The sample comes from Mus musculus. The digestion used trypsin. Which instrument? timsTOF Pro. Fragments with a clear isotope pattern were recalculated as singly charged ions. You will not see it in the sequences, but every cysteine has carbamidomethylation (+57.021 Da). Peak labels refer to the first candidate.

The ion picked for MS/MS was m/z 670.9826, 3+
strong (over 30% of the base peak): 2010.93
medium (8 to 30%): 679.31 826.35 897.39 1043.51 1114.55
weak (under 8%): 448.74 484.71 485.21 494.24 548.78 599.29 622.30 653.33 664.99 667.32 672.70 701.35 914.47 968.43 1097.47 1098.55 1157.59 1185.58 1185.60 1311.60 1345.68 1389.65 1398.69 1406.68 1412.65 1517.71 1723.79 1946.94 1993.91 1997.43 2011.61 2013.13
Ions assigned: {"494.24": "y4", "622.30": "y5", "679.31": "y6", "826.35": "y7", "897.39": "y8", "968.43": "y9", "484.71": "y9 2+", "1097.47": "y10", "1311.60": "y11", "1412.65": "y12", "599.29": "b5", "914.47": "b7", "1043.51": "b8", "1114.55": "b9", "1185.60": "b10", "1389.65": "b12", "1517.71": "b13", "448.74": "b7-H2O 2+", "548.78": "b9-H2O 2+", "1157.59": "a10", "664.99": "precursor-H2O 3+", "2010.93": "precursor", "485.21": "y9 2+ 13C"}
Possible peptides: {"YHGQLTK[hydroxyisobutyryl]EAAM[Oxidation]GQGFDR": "90%"}
Modifications: hydroxyisobutyrylation on K7 and oxidation on M11; Molecular formula: C86H131N25O29S; Share of listed intensity explained: 83%; Bonds covered: 9 of 16; Protein: Carnitine O-palmitoyltransferase 2, mitochondrial (Cpt2, P52825); Precursor neutral mass: 2009.926 Da